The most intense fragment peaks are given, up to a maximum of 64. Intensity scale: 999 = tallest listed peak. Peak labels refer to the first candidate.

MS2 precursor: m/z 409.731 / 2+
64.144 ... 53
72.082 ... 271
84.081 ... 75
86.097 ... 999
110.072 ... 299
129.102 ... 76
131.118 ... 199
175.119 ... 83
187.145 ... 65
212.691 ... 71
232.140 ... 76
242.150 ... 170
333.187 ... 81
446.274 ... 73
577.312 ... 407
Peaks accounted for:
mz,ion
86.097,immonium L/I
175.119,y1
242.150,b2
333.187,y3
446.274,y4
577.312,y5
Assignment: IQMLASR
Confidence: leaning
Observed mass: 817.447 Da

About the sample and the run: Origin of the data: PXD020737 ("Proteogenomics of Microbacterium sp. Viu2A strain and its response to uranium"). Sample: Microbacterium sp. Conditions of this sample: strain: Viu2A. Cleaved with trypsin. Which instrument? Q Exactive HF.